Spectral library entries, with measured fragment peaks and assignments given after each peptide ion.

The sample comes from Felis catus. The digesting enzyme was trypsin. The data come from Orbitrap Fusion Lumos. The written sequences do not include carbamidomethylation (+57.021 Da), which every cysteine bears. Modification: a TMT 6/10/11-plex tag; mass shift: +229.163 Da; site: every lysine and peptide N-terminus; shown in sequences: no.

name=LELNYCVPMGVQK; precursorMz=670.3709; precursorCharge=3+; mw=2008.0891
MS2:
peak 107.05 / 9
peak 110.07 / 9
peak 120.08 / 7
peak 133.04 / 12 immonium C(cam)
peak 136.08 / 36 immonium Y
peak 153.10 / 17
peak 167.09 / 10
peak 181.10 / 5
peak 201.10 / 20 PM-CO internal
peak 229.10 / 14 PM internal
peak 230.17 / 24 whole tag
peak 232.11 / 3
peak 233.09 / 7
peak 248.18 / 21
peak 286.12 / 16 PMG internal
peak 298.17 / 4
peak 315.26 / 5 a1+
peak 343.25 / 12 b1+
peak 347.13 / 4
peak 357.19 / 12
peak 376.27 / 38 y1+
peak 385.19 / 5 VPMG internal
peak 396.23 / 3 y5++
peak 401.23 / 3
peak 431.75 / 5
peak 444.30 / 3 a2+
peak 444.76 / 25 y6++
peak 457.74 / 8
peak 466.26 / 8
peak 472.30 / 30 b2+
peak 487.31 / 12 y2-NH3+
peak 489.36 / 4
peak 504.33 / 54 y2+
peak 518.29 / 5
peak 527.78 / 3
peak 557.38 / 5 a3+
peak 572.32 / 4
peak 585.38 / 32 b3+
peak 603.40 / 13 y3+
peak 606.38 / 8
peak 635.85 / 3
peak 643.39 / 4 y4-NH3+
peak 655.35 / 3
peak 660.42 / 65 y4+
peak 681.41 / 3 b4-H2O+
peak 699.42 / 87 b4+
peak 742.38 / 3
peak 791.46 / 24 y5+
peak 801.45 / 4
peak 808.44 / 16
peak 834.49 / 9 a5+
peak 835.48 / 10
peak 862.48 / 39 b5+
peak 879.51 / 5
peak 888.52 / 100 y6+
peak 931.51 / 49
peak 948.56 / 3
peak 994.52 / 24 a6+
peak 1005.49 / 4 b6-NH3+
peak 1019.60 / 7
peak 1022.51 / 49 b6+
peak 1030.57 / 6
peak 1093.59 / 7 a7+
peak 1121.58 / 16 b7+
END
P(correct): 0.99